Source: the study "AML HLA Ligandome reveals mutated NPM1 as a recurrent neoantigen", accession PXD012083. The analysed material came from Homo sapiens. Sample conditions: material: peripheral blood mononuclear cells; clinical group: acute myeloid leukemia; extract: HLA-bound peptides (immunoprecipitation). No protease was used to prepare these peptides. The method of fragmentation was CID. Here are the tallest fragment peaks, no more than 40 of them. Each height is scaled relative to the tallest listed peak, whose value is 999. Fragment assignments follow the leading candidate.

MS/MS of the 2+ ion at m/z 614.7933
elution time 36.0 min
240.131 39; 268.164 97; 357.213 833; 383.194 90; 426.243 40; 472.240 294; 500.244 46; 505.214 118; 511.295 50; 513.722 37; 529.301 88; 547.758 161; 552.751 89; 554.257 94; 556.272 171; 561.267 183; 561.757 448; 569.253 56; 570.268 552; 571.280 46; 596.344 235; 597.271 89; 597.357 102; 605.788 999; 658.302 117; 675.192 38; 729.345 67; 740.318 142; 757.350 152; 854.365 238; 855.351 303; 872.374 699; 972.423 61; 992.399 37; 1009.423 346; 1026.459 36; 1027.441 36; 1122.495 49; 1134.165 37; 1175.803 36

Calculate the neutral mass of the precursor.
1227.572 Da, i.e. (m/z − 1.00728) × 2.

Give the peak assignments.
240.131	b2-NH3+
268.164	internal PGL
357.213	y4+
383.194	internal DPGL
472.240	y5+
500.244	b4+
505.214	b10-NH3++
513.722	b10++
554.257	b5-NH3+
561.267	b11-H2O++
561.757	b11-NH3++
570.268	b11++
571.280	b5+
605.788	parent-H2O++
658.302	y7+
729.345	y8+
740.318	b7-NH3+
757.350	b7+
854.365	b8-H2O+
855.351	b8-NH3+
872.374	b8+
972.423	y10+
1009.423	b10-NH3+
1026.459	b10+
1122.495	b11-NH3+

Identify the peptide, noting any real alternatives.
QKENAGEDPGLA, probability 99%

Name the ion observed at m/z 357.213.
The ion observed at m/z 357.213 is y4+. It represents the last 4 residues (PGLA), charge 1+.